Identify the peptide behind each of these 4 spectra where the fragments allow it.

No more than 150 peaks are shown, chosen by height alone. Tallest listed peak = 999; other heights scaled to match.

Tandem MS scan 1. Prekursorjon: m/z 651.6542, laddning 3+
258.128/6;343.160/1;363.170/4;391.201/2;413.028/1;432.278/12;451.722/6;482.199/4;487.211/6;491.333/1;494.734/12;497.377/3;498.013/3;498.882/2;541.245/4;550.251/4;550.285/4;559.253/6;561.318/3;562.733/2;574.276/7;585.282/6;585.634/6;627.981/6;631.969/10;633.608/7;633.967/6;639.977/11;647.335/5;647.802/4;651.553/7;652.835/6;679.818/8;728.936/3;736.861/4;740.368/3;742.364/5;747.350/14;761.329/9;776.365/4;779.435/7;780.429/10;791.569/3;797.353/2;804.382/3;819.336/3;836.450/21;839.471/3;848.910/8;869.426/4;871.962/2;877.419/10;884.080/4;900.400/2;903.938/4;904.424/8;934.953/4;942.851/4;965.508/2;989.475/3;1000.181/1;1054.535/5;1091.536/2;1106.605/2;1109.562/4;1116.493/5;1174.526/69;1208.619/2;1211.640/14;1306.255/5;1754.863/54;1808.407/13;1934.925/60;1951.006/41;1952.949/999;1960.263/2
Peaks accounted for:
432.278: y3 +AK[+86.0368]K
779.435: y6 +PSY
836.450: y7 +G
965.508: y8 +E
1109.562: y10 +GS
848.910: y15 2+
877.419: y16 2+ +G
747.350: b7
494.734: b10 2+ +PGS
559.253: b11 2+ +E
1174.526: b12 +G
679.818: b14 2+ +PS
761.329: b15 2+ +Y
903.938: b17 2+ +AK[+86.0368]
1091.536: y10-H2O
550.251: b11-H2O 2+
1952.949: precursor
Peptide matches:
1. AQGPQHQPGSEGPSYAK[+86.0368]K (confidence 0.35)

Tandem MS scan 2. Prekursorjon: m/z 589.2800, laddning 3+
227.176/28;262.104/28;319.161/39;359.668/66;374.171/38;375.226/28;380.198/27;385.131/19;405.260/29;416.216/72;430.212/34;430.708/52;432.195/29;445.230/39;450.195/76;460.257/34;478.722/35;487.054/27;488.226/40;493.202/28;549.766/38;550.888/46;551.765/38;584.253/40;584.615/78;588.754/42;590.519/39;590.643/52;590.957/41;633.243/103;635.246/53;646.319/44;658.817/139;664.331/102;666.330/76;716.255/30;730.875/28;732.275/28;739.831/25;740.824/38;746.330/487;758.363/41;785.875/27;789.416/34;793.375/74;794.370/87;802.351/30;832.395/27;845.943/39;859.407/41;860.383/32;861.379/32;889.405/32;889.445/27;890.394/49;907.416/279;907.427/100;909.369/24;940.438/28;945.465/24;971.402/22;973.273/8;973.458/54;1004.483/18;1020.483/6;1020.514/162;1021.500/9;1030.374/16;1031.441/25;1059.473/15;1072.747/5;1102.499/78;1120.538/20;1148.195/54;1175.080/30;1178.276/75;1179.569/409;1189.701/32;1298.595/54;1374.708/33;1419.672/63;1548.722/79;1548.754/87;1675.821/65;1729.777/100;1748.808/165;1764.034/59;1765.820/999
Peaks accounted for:
319.161: y3 +N[+0.9840]GK
450.195: y4 +M
664.331: y5 +K[+86.0368]
793.375: y6 +E
907.416: y7 +N
1020.514: y8 +I
633.243: b5
746.330: b6 +I
859.407: b7 +I
430.212: b7 2+
973.458: b8 +N
1102.499: b9 +E
658.817: b10 2+ +K[+86.0368]
889.405: y7-H2O
890.394: y7-NH3
478.722: b8-NH3 2+
945.465: a8
1765.820: precursor
385.131: int(C[+57.0215]HS)
Peptide matches:
1. TC[+57.0215]HSFIINEK[+86.0368]MN[+0.9840]GK (confidence 0.90)

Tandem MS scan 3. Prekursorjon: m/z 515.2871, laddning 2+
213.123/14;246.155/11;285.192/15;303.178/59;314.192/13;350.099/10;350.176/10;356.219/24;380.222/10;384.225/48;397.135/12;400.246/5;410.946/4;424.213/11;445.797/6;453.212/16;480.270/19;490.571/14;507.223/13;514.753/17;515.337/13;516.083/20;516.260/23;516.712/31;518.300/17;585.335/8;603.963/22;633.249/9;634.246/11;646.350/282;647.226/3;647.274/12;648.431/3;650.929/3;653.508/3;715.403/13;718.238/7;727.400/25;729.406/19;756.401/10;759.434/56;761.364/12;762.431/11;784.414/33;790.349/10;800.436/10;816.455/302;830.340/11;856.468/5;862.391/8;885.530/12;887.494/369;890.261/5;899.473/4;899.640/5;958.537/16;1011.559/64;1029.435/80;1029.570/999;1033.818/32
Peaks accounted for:
246.155: y2 +AR
303.178: y3 +G
646.350: y5 +EK[+86.0368]
759.434: y6 +I
380.222: y6 2+
816.455: y7 +G
887.494: y8 +A
958.537: y9 +A
384.225: b5
727.400: b7 +EK[+86.0368]
784.414: b8 +G
1029.570: precursor
Peptide matches:
1. AAAGIEK[+86.0368]GAR (confidence 0.90)

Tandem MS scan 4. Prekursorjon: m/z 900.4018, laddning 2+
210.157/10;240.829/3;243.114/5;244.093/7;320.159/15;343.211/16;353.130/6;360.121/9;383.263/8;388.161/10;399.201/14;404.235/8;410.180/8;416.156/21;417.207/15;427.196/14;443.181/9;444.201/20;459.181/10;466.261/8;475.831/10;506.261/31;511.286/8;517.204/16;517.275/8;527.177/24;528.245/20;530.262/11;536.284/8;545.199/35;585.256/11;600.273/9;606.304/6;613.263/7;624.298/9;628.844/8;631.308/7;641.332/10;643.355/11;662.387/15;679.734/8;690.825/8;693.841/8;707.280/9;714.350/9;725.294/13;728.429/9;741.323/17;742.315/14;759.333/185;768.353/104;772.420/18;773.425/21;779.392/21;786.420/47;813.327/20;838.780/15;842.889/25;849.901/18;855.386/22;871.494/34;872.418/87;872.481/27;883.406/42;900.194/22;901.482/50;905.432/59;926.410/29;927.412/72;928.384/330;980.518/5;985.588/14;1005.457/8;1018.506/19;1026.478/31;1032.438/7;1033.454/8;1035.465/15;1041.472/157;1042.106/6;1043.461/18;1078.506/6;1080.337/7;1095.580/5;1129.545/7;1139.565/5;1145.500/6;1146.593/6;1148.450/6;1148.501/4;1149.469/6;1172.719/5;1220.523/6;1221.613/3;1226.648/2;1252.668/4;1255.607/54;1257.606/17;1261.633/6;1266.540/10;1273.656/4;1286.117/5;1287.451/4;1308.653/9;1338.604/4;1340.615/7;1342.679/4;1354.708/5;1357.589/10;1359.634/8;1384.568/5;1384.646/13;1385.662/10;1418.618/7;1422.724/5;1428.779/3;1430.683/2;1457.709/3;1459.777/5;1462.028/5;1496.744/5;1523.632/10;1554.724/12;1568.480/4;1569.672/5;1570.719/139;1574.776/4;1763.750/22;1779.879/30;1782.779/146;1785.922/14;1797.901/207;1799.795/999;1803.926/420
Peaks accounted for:
506.261: y5
768.353: y7 +DF
928.384: y8 +C[+57.0215]
1041.472: y9 +I
1255.607: y10 +K[+86.0368]
1384.646: y11 +E
1570.719: y12 +W
842.889: y13 2+ +N
416.156: b3 +DNW
545.199: b4 +E
759.333: b5 +K[+86.0368]
872.418: b6 +I
1032.438: b7 +C[+57.0215]
741.323: b5-H2O
742.315: b5-NH3
855.386: b6-NH3
388.161: a3
517.204: a4
1799.795: precursor
530.262: int(WEK[+86.0368])
Peptide matches:
1. DNWEK[+86.0368]IC[+57.0215]DFSNASK (confidence 0.90)

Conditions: The sample analysed here came from Mus musculus. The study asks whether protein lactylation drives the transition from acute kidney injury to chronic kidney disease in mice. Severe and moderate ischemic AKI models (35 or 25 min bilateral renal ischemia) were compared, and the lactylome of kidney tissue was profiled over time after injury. Digestion was done with trypsin. For these measurements the instrument was timsTOF Pro. Processing: isotope clusters collapsed and converted to charge 1; other peaks left as measured.